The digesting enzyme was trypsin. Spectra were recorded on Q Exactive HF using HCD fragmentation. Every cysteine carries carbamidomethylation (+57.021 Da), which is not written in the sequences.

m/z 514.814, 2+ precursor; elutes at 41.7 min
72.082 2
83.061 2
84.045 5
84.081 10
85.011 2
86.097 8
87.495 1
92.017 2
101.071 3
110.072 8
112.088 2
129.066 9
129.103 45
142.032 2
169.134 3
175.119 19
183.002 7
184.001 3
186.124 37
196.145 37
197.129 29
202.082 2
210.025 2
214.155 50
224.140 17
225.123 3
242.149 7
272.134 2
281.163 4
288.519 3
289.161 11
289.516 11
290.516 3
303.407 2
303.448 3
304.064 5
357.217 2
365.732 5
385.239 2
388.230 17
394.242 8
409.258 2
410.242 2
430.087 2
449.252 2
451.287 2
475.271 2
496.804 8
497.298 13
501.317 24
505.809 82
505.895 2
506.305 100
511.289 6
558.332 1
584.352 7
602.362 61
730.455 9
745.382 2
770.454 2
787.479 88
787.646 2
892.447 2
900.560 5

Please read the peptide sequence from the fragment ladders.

The precursor at m/z 514.814 with charge 2+ has a neutral mass of 1027.613 Da.

y series read C-terminus first; origin at water plus a proton (19.018):
y1 175.119: +156.101 = R
y2 289.161: +114.042 = N
y3 388.230: +99.069 = V
y4 501.317: +113.087 = L/I
y5 602.362: +101.045 = T
y6 730.455: +128.093 = K
y7 787.479: +57.024 = G
y8 900.560: +113.081 = L/I
Last y -> MH+ (whole peptide): 128.06 = Q

QIGKTLVNR, calculated mass 1027.614 Da, is the peptide that was matched. These steps cannot tell L from I.

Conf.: confident, 99%
Fragment ions:
- 72.082: imm V
- 84.045: imm Q-NH3
- 84.081: imm K-NH3
- 86.097: imm L/I
- 101.071: a1
- 112.088: imm R-NH3
- 175.119: y1
- 186.124: internal GK
- 214.155: a2
- 224.140: b2-H2O
- 225.123: b2-NH3
- 242.149: b2
- 272.134: y2-NH3
- 281.163: b3-H2O
- 289.161: y2
- 357.217: y6-NH3^2+
- 365.732: y6^2+
- 385.239: y7-H2O^2+
- 388.230: y3
- 394.242: y7^2+
- 409.258: b4-H2O
- 410.242: b4-NH3
- 501.317: y4
- 505.809: precursor-H2O^2+
- 506.305: precursor-NH3^2+
- 511.289: b5-NH3
- 584.352: y5-H2O
- 602.362: y5
- 730.455: y6
- 770.454: y7-NH3
- 787.479: y7
- 900.560: y8